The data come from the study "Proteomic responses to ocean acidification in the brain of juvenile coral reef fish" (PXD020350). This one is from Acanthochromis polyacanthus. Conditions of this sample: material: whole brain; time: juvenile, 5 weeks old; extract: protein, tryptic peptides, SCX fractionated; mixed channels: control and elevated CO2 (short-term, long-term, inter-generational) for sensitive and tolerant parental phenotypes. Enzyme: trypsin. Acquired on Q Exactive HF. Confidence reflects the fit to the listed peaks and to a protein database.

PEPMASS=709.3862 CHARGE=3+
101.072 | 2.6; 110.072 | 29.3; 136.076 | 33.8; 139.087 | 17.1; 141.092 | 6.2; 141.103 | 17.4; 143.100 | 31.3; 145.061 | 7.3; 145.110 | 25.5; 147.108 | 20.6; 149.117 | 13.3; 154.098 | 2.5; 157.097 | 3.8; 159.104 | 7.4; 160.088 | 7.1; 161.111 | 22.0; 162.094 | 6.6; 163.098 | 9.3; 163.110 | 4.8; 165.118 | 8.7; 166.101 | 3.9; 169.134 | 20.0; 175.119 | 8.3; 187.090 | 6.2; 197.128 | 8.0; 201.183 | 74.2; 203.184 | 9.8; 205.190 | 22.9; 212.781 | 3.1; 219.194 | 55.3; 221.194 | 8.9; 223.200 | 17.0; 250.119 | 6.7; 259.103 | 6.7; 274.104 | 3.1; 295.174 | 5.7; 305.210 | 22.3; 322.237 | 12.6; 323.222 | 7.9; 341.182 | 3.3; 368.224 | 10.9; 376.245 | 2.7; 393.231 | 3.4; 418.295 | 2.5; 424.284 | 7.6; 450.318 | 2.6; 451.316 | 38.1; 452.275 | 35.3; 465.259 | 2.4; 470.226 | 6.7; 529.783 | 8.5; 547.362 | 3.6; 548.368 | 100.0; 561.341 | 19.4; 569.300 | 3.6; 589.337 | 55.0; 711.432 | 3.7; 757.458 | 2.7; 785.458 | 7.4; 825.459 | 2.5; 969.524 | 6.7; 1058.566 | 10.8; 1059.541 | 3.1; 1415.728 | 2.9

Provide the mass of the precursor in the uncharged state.
Neutral mass: 2125.137 Da; formula: (m/z − 1.00728) × 3.

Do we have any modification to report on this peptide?
Yes. Present: an iTRAQ 8-plex tag on the N-terminus and an iTRAQ 8-plex tag on K14.

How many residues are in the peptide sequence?
It has 14 residues.

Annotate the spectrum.
548.368 y2+
589.337 b2+
451.316 y1+
452.275 b1+
136.076 Imm-Y
110.072 Imm-H
305.210 cleaved tag
169.134 int PV-CO
561.341 a2+
1058.566 b7+
529.783 b7++
197.128 int PV
424.284 a1+
785.458 b4+
145.061 int SG
470.226 int PVSGE
259.103 int SGN
969.524 y6+
295.174 b2++
711.432 y3+
393.231 b4++
341.182 int PVSG
274.104 int SGE
1415.728 b11+
757.458 a4+
465.259 b6++

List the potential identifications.
- [iTRAQ8plex]-FHPVSGEVSGNYPK[iTRAQ8plex] 99%

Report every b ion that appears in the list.
b1, b2, b4, b6, b7 and b11.

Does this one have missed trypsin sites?
No missed sites.

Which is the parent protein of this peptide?
Hemopexin (A0A3Q1ENM3), residues 205 to 218.